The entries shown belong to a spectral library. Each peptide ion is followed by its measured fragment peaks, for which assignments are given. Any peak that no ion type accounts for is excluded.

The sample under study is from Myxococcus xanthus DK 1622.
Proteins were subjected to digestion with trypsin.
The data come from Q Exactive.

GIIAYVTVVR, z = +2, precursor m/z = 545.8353
86.097   100 = immonium L/I
136.076   11 = immonium Y
143.118   23 = a2
157.134   7 = IA-CO internal
171.113   15 = b2
175.119   13 = y1
185.129   7 = IA internal
201.124   2 = VT internal
235.109   2 = AY internal
257.161   2 = y2-NH3
284.197   14 = b3
355.235   3 = b4
373.256   2 = y3
474.305   11 = y4
573.372   12 = y5
736.436   25 = y6
807.473   30 = y7
920.555   8 = y8
Posterior probability: 99%

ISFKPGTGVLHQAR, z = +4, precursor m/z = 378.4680
110.072   32 = immonium H
120.081   100 = immonium F
158.093   15 = y1-NH3
173.129   23 = a2
175.119   79 = y1
201.124   17 = b2
256.139   18 = y4 2+
313.152   16 = PGTG internal
374.215   38 = y3
384.224   16 = KPGT internal
432.246   20 = y8-H2O 2+
441.252   17 = y8 2+
469.763   24 = y9 2+
511.274   70 = y4
518.289   90 = y10 2+
624.357   51 = y5
780.448   19 = y7
938.518   32 = y9
Posterior probability: 99%

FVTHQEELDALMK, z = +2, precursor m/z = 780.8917
110.072   63 = immonium H
120.081   87 = immonium F
129.103   75 = y1-H2O
130.087   42 = y1-NH3
147.113   100 = y1
185.128   21 = AL internal
219.149   65 = a2
239.114   58 = TH internal
247.144   46 = b2
278.153   91 = y2
391.239   25 = y3
462.274   49 = y4
550.258   34 = b9 2+
607.298   73 = y10 2+
613.307   24 = b5
657.823   56 = y11 2+
819.432   19 = y7
871.398   27 = b7
948.467   43 = y8
1059.506   30 = y9-NH3
1076.528   62 = y9
1099.501   43 = b9
1170.540   72 = b10
1213.600   19 = y10
1283.623   34 = b11
1314.648   29 = y11
Posterior probability: 99%